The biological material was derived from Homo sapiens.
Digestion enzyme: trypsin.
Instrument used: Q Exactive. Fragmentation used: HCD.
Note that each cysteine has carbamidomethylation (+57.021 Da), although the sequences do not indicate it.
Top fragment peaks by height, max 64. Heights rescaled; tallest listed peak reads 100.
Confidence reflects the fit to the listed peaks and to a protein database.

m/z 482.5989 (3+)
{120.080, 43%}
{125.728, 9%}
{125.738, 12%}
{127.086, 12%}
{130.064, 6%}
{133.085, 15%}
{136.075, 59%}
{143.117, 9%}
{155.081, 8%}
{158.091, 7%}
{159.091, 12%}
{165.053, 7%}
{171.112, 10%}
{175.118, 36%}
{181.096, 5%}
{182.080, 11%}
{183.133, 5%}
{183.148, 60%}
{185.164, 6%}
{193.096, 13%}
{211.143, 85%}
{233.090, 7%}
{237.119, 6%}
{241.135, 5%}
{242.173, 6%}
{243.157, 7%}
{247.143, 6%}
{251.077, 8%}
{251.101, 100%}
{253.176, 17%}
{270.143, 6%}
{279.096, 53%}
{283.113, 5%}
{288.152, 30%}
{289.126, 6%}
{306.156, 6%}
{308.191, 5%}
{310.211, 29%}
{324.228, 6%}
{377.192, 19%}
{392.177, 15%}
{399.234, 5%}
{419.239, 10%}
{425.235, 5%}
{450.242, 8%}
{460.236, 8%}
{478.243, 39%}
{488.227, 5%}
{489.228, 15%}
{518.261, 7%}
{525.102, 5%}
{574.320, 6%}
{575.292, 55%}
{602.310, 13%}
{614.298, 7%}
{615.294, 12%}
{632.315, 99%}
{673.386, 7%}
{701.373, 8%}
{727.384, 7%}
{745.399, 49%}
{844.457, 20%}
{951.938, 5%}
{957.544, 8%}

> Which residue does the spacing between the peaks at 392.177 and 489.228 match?
The residue mass of proline (P) is 97.053, which matches the gap of 97.051.

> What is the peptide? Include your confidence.
DYLPLVLGPTAMR (confidence 99%)

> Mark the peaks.
y1 +R	175.118
y2 +M	306.156
y3 +A	377.192
y4 +T	478.243
y5 +P	575.292
y5²⁺	288.152
y6 +G	632.315
y7 +L	745.399
y8 +V	844.457
y9 +L	957.544
b2 +DY	279.096
b3 +L	392.177
b4 +P	489.228
b5 +L	602.310
b6 +V	701.373
y1-NH3	158.091
y2-NH3	289.126
y4-H2O	460.236
y6-H2O	614.298
y6-NH3	615.294
y7-H2O	727.384
a2	251.101
a5	574.320
a6	673.386
int. GP-CO	127.086
int. LG-CO	143.117
int. GP	155.081
int. LG	171.112
int. LP-CO	183.148
int. LP	211.143
int. PTA	270.143
int. PLV	310.211
int. LPL	324.228
imm. Y	136.075

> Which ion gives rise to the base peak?
m/z 251.101: a2, the first 2 residues (DY), charge 1+, minus CO.

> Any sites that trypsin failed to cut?
No site was missed.

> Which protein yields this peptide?
Myeloperoxidase (MPO, P05164), residues 461 to 473.

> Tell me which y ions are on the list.
y1, y2, y3, y4, y5, y6, y7, y8 and y9.